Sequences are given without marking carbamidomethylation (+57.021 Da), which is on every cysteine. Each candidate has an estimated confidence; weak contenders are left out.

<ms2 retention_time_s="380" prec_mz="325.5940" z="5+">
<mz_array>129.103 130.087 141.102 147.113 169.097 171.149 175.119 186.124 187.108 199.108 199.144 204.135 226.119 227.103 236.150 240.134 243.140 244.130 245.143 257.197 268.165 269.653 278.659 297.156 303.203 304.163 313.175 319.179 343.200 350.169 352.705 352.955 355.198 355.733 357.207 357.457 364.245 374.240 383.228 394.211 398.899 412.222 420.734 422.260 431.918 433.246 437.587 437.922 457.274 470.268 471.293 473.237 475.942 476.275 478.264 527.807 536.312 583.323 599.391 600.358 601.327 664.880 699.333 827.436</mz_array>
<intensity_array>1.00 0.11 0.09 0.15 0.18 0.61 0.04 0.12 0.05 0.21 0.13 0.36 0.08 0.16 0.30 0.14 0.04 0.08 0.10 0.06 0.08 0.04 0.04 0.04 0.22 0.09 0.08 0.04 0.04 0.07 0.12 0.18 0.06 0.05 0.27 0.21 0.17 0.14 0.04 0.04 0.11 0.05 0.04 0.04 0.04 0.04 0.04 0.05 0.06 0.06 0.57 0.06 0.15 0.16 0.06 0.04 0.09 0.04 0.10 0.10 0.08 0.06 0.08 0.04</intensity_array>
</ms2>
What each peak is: y1 = 147.113, y2 = 204.135, y3 = 303.203, y4 = 374.240, y5 = 471.293, y5^2+ = 236.150, y6 = 599.391, y7^2+ = 364.245, y9^2+ = 457.274, y11^2+ = 536.312, y12^2+ = 600.358, y13^2+ = 664.880, y14^3+ = 475.942, b2 = 199.144, y1-H2O = 129.103, y1-NH3 = 130.087, y2-H2O = 186.124, y2-NH3 = 187.108, y7-NH3^2+ = 355.733, b5-H2O^2+ = 268.165, a2 = 171.149, int(PA-CO) = 141.102, int(PA) = 169.097, int(PE-CO) = 199.108, int(PE) = 227.103, int(DK) = 244.130, int(KK) = 257.197, int(PEK) = 355.198, int(PEKG) = 412.222, y14^3+ 13C = 476.275
Candidate: VVPEKGTADKKPAVGK (very strong, 99%)
PTMs: none | Elemental formula: C72H126N20O22 | Calculated mass: 1622.9356 Da | Error: -1.2 ppm | Backbone bonds with an ion: 12 of 15 | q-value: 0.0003 | Protein: Large ribosomal subunit protein uL4 (Rpl4, Q9D8E6) | Taxon: Mus musculus

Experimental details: The sample derives from Mus musculus. Sample conditions: material: testis lysate; time: 17-18 days postpartum; treatment: anti-DICER immunoprecipitation; extract: immunoprecipitate, on-bead trypsin digest. The protease here was trypsin. MS2 spectra: HCD, acquired on Q Exactive HF-X.